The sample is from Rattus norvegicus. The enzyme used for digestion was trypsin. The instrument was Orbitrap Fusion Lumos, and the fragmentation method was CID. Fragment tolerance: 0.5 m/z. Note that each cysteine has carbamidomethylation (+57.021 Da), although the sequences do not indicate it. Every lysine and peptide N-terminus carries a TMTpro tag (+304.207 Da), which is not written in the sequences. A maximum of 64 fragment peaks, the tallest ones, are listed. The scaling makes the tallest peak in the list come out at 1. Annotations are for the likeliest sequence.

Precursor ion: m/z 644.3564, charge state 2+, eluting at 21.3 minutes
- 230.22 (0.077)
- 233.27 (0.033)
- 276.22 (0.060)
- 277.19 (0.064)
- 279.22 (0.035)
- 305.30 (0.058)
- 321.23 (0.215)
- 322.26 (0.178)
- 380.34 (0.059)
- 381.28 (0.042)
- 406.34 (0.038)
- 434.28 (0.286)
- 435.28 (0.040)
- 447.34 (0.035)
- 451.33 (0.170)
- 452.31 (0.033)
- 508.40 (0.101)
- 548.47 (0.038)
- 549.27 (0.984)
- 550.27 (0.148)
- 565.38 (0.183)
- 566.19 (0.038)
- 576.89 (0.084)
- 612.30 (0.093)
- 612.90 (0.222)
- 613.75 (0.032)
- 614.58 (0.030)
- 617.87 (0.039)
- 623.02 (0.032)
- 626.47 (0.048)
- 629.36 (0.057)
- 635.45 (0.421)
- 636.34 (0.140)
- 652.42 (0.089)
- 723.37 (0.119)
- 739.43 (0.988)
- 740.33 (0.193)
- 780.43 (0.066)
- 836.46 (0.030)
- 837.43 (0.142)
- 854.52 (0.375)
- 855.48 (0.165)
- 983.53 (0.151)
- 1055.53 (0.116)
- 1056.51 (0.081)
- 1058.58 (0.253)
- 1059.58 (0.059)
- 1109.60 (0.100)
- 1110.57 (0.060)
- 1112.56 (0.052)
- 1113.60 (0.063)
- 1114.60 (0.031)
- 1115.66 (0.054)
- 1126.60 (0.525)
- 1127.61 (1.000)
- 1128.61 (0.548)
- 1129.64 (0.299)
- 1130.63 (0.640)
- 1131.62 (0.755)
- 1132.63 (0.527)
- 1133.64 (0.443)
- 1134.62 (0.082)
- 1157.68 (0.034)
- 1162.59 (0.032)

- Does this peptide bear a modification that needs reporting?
  Modifications to report: none.

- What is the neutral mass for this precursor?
  A neutral mass of 1286.698 Da follows from (m/z − 1.00728) × 2.

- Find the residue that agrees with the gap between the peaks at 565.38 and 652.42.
  The interval measures 87.04 and matches serine (S), residue mass 87.03.

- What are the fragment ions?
  a1 406.34, b1 434.28, b1 isotope 435.28, y1 451.33, y1 isotope 452.31, y2 508.40, b2 549.27, b2 isotope 550.27, y3 565.38, y3 isotope 566.19, prec-H2O 2+ 635.45, b3 636.34, y4 652.42, b4 723.37, y5 739.43, y5 isotope 740.33, b5 780.43, y6-H2O 836.46, b6 837.43, y6 854.52, y6 isotope 855.48

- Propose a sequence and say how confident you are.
  EDSSGGK (prob. 99%)